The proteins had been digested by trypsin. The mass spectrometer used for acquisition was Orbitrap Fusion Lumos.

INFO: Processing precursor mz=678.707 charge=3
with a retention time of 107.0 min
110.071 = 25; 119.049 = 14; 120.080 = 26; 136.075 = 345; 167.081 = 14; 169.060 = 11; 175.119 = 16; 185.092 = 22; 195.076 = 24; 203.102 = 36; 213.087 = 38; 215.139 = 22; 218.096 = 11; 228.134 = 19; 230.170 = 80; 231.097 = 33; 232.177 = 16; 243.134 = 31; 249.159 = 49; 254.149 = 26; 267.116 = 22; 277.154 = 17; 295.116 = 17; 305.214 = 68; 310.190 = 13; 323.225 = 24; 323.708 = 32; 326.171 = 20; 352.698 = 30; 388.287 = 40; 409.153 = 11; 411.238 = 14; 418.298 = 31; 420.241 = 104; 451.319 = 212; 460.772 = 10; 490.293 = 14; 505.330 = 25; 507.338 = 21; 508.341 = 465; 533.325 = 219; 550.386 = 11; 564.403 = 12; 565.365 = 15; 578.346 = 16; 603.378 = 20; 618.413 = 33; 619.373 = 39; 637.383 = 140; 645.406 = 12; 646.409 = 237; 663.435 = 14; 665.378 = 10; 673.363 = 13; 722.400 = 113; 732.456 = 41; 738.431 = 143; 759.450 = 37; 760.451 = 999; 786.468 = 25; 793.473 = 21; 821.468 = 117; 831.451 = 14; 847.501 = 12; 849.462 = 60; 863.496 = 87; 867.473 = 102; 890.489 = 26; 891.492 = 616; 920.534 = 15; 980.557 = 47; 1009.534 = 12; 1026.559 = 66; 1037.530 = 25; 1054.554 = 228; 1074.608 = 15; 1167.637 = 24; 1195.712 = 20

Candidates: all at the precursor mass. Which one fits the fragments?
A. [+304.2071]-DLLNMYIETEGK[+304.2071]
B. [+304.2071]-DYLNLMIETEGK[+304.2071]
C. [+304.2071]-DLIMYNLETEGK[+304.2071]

Selected: A, [+304.2071]-DLLNMYIETEGK[+304.2071]. Series b and y, matched ions: 13 for A, 9 for B and 11 for C.

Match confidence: 99%
Fragment annotation: {"451.32": "y1", "508.34": "y2", "637.38": "y3", "738.43": "y4", "867.47": "y5", "980.56": "y6", "420.24": "b1", "533.33": "b2", "646.41": "b3", "760.45": "b4", "891.49": "b5", "1054.55": "b6", "1167.64": "b7", "619.37": "y3-H2O", "310.19": "y3-H2O++", "849.46": "y5-H2O", "1037.53": "b6-NH3", "505.33": "a2", "618.41": "a3", "732.46": "a4", "863.50": "a5", "1026.56": "a6", "203.10": "ET-CO internal", "213.09": "ET-H2O internal", "215.14": "IE-CO internal", "228.13": "LN internal", "231.10": "ET internal", "243.13": "IE internal", "249.16": "YI-CO internal", "277.15": "YI internal", "409.15": "NMY internal", "136.08": "Imm-Y", "305.21": "whole tag"}